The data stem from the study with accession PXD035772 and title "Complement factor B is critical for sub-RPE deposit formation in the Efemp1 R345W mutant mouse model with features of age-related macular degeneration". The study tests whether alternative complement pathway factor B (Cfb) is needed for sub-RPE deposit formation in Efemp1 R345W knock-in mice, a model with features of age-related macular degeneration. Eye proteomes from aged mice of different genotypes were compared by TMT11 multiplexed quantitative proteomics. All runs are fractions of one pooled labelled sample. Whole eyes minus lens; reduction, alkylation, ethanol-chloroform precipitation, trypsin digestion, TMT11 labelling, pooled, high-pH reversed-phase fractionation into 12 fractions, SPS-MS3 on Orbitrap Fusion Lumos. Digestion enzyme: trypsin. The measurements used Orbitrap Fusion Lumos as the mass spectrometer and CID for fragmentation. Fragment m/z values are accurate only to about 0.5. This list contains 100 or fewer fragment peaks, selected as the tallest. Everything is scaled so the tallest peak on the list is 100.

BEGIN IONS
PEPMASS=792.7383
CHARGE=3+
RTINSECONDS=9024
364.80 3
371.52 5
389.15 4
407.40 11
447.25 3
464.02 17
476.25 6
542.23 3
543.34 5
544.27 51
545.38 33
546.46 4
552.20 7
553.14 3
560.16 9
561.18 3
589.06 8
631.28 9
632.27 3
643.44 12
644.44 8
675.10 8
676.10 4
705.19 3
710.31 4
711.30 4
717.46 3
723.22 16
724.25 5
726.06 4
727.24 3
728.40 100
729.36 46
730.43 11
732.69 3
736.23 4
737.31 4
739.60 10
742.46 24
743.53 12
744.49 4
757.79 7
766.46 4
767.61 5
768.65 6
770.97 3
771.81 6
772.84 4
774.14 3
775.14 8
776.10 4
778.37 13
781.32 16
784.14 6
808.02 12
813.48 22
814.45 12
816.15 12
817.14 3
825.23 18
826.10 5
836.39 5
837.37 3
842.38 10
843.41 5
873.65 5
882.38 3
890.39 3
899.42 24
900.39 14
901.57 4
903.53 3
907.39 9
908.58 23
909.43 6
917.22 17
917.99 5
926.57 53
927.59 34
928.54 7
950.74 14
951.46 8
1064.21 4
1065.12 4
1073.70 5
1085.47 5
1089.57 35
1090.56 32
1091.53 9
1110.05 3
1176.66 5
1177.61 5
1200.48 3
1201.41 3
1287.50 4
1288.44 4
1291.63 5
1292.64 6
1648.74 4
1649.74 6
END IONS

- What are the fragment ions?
  447.25	y4
544.27	y5 +P
631.28	y6 +S
728.40	y7 +P
842.38	y8 +N
899.42	y9 +G
1085.47	y11 +GE
543.34	y11^2
1200.48	y12 +D
1287.50	y13 +S
643.44	b4
742.46	b5 +V
813.48	b6 +A
407.40	b6^2
926.57	b7 +L
464.02	b7^2
1089.57	b8 +Y
1176.66	b9 +S
589.06	b9^2
1291.63	b10 +D
739.60	b12^2 +GE
1648.74	b14 +GN
825.23	b14^2
917.22	b16^2 +PS
710.31	y7-18
882.38	y9-17
908.58	b7-18
816.15	b14-18^2
632.27	y6+i
729.36	y7+i
743.53	b5+i
814.45	b6+i
843.41	y8+i
900.39	y9+i
909.43	b7-18+i
927.59	b7+i
1288.44	y13+i

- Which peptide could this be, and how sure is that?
  * [TMT6plex]-SVNIVALYSDGEGNPSPSQGR (confidence 0.99)

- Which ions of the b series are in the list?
  b4, b5, b6, b7, b8, b9, b10, b12, b14 and b16.

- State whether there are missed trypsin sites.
  Missed sites: 0.

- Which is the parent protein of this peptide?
  Collagen alpha-1(XII) chain (Col12a1, Q60847), residues 2003 to 2023.

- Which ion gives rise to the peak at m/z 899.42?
  That's y9 at m/z 899.42, in other words the last 9 residues (GNPSPSQGR), charge 1+.